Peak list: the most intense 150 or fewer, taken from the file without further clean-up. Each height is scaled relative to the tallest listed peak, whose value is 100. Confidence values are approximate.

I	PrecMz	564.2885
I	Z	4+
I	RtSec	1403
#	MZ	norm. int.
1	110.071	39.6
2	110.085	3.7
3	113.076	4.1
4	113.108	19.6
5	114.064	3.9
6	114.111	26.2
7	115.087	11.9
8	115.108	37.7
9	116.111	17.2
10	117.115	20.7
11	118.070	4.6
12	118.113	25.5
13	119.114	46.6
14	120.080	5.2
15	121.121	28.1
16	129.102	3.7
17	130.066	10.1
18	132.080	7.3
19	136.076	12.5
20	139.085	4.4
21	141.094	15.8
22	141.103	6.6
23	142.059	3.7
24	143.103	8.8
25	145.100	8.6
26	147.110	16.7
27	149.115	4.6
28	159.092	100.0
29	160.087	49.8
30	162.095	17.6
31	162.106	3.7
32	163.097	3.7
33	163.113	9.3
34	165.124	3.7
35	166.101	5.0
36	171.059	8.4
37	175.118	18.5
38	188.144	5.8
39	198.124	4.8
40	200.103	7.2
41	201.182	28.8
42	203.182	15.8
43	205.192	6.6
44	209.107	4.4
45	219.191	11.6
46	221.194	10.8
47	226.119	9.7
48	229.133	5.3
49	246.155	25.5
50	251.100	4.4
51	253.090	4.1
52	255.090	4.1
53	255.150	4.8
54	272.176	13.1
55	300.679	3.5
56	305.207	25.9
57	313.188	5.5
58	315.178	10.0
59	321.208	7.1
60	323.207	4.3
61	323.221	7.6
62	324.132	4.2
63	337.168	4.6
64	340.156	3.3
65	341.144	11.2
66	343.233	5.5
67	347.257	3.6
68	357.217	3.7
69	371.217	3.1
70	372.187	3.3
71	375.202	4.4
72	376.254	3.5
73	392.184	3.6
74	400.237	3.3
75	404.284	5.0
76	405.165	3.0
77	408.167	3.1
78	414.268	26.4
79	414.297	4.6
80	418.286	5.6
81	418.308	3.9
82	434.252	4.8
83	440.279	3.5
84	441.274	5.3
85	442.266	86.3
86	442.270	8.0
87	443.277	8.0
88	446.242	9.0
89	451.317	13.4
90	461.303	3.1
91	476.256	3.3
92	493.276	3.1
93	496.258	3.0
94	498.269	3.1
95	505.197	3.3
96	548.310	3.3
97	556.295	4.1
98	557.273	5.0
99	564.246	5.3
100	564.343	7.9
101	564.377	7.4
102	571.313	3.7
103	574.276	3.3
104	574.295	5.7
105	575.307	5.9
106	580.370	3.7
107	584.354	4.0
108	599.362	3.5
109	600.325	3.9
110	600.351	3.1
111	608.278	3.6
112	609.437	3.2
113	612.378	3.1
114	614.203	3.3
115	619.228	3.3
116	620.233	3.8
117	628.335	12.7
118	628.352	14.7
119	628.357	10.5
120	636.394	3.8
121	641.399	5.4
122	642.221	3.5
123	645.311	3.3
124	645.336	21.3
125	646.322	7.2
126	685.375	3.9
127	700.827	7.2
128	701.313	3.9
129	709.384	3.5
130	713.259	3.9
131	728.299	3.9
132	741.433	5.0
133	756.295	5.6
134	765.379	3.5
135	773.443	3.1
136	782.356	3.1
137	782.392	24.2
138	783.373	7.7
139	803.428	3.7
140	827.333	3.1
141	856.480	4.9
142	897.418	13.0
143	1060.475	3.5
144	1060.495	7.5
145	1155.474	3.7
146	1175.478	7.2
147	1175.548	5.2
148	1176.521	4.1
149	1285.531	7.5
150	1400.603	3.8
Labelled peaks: 110.07: H immonium | 113.11: tag reporter | 114.11: tag reporter | 115.11: tag reporter | 116.11: tag reporter | 117.12: tag reporter | 118.11: tag reporter | 119.11: tag reporter | 121.12: tag reporter | 136.08: Y immonium | 159.09: W immonium | 175.12: y1 | 229.13: y2-NH3 | 246.16: y2 | 324.13: internal DHA | 341.14: internal PQD | 371.22: b3^2 | 375.20: y3 | 442.27: b1 | 446.24: y4 | 556.30: y5-H2O | 557.27: y5-NH3 | 574.30: y5 | 600.35: a2 | 628.35: b2 | 645.34: y6 | 700.83: y12^2 | 741.43: b3 | 756.30: internal PQDYDH | 765.38: y7-NH3 | 782.39: y7 | 897.42: y8 | 1060.50: y9 | 1285.53: y11-H2O | 1400.60: y12
Top hit: (+304.21)-HWILPQDYDHAQAEAR [0.99]
Formula: C94[13C]7H148N29[15N]O29
Calculated mass: 2253.1234 Da
Error: +0.7 ppm
Explained intensity: 41%
Backbone bonds with an ion: 13 of 15
Residues the ladder does not order: P5-D7

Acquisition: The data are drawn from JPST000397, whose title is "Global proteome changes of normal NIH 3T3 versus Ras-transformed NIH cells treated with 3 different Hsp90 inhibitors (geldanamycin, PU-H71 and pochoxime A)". Species sampled: Mus musculus. Cell pellets after 24 h inhibitor or DMSO treatment; tryptic digestion, iTRAQ 8-plex labelling, peptide fractionation, LC-MS/MS on TripleTOF 5600, quantification with ProteinPilot. Sample details: material: cultured fibroblast cells; time: 24 h treatment; medium: DMEM with 10% fetal bovine serum; mixed in run: normal NIH-3T3 and Ras-transformed NIH-3T3 cells treated with vehicle (DMSO), geldanamycin, PU-H71 or pochoxime A. Digestion of the proteins employed trypsin. The instrument in this experiment was TripleTOF 5600.